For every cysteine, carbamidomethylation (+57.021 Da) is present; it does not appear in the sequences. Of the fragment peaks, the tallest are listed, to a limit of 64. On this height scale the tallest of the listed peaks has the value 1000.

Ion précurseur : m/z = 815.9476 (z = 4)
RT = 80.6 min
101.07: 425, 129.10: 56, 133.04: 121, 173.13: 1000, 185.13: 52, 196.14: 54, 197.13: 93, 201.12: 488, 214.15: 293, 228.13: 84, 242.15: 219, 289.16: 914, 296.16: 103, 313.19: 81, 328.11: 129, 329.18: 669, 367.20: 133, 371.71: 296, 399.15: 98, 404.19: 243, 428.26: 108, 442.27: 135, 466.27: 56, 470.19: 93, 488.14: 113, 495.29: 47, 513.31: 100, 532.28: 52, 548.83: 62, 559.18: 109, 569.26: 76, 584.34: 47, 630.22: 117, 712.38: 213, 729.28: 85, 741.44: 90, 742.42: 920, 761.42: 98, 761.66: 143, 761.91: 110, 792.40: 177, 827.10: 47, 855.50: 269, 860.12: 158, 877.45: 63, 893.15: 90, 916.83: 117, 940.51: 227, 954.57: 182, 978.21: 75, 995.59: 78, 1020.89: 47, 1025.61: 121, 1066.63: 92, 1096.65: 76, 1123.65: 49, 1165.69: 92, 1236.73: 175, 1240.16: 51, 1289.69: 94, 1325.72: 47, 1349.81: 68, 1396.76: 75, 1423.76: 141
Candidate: TVQIAAVVDVIRELGICPDDAAVIPIKN[+0.9840]NR
How sure: very likely, 95%
Modified residues: deamidation on N28
Monoisotopic mass: 3259.7598 Da
Error: +0.4 ppm
Source protein: Prolactin-inducible protein (PIP, P12273)
Residues: 107-136
Organism: Homo sapiens
Neutral mass: 3259.761 Da
Explained peaks:
  173.13 a2
  742.42 y6
  289.16 y2
  329.18 b3
  201.12 b2
  101.07 Q immonium
  371.71 y6(2+)
  214.15 QI-28 internal
  855.50 y7
  404.19 y3
  940.51 y26(3+)
  242.15 QI internal
  712.38 y13(2+)
  954.57 y8
  792.40 y14(2+)
  860.12 y23(3+)
  1423.76 y13
  442.27 b4
  328.11 PDD internal
  1025.61 y9
  133.04 C(cam) immonium
  916.83 y25(3+)
  488.14 CPDD internal
  428.26 y7(2+)
  513.31 b5
  399.15 PDDA internal
  1289.69 y23(2+)
  470.19 PDDAA internal
  893.15 y24(3+)
  228.13 VQ internal
  313.19 QIA internal
  1096.65 y10
  569.26 PDDAAV internal
  978.21 y27(3+)
  877.45 y16(2+)
  548.83 y10(2+)
  185.13 IA internal
  532.28 y4
  1240.16 y22(2+)
  584.34 b6
  1020.89 y28(3+)
  827.10 y22(3+)
  495.29 b5-18

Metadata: Sample source (organism): Homo sapiens. Sample conditions: material: ejaculated spermatozoa. Proteolytic enzyme: trypsin. Spectra were acquired by HCD fragmentation.